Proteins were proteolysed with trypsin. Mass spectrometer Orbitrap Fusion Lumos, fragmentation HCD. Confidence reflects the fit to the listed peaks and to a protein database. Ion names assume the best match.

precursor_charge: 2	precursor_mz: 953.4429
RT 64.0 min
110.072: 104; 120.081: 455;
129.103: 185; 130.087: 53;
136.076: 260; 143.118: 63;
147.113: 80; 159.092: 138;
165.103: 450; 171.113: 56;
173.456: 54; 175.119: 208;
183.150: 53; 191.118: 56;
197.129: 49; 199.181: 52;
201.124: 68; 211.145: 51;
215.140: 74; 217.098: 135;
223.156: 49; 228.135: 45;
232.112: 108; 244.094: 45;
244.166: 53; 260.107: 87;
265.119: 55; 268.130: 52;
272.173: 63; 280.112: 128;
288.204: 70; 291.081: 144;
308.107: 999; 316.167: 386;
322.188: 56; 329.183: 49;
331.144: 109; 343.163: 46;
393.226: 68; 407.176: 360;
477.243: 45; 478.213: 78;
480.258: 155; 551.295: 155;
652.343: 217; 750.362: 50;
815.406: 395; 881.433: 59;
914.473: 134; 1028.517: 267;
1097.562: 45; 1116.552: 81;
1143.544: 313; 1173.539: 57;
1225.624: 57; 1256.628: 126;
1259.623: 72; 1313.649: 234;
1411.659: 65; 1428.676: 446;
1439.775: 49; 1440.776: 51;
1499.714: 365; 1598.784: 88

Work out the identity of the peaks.
mz,ion
120.081,F immonium
136.076,Y immonium
143.118,internal-VA-28
171.113,internal-VA
175.119,y1
232.112,internal-C(cam)V-28
244.094,internal-AN(deam)G
260.107,internal-C(cam)V
265.119,internal-YT
280.112,a2
308.107,b2
322.188,y2
331.144,internal-C(cam)VA
343.163,internal-IDN
393.226,y3
407.176,b3
478.213,b4
480.258,y4
551.295,y5
652.343,y6
750.362,y14^2
815.406,y7
914.473,y8
1028.517,y9
1143.544,y10
1256.628,y11
1313.649,y12
1411.659,y13-17
1428.676,y13
1499.714,y14
1598.784,y15

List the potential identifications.
FC(cam)VAN(deam)GIDNVYTASAFR
ID confidence: high
Alternatives: none in contention

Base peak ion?
Assignment for m/z 308.107: b2, i.e. the first 2 residues (FC), charge 1+.

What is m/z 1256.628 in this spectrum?
m/z 1256.628 is assigned as y11, that is, the last 11 residues (IDNVYTASAFR), charge 1+.